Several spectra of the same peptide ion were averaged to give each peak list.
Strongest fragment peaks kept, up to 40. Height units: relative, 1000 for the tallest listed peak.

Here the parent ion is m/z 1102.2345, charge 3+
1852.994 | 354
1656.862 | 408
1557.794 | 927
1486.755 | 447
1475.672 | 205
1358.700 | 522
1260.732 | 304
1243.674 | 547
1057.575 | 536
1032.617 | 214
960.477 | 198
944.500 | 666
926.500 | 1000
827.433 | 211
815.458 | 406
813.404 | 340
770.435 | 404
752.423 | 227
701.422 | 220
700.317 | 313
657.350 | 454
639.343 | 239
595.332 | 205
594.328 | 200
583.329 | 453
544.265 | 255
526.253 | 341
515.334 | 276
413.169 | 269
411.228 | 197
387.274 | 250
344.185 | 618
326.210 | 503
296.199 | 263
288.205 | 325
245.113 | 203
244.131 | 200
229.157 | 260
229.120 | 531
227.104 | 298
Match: DIDSILLLAGYYDPVVAQDWLENWQVLR - 0.99
Mods: none | Chemical formula: C154H230N36O45 | Calculated monoisotopic mass: 3303.6816 Da | Bond coverage: 15 of 27
Peaks accounted for: b2 at 229.120 | y2 at 288.205 | int PVV at 296.199 | y3 at 387.274 | int DPVV at 411.228 | b4-H2O at 413.169 | y4 at 515.334 | b5-H2O at 526.253 | b5 at 544.265 | b6-H2O at 639.343 | b6 at 657.350 | b7-H2O at 752.423 | b7 at 770.435 | y6 at 815.458 | y7 at 944.500 | y9 at 1243.674 | y10 at 1358.700 | y11 at 1486.755 | y12 at 1557.794 | y13 at 1656.862 | y15 at 1852.994

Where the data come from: This sample is of Escherichia coli origin. Fragmentation used: HCD.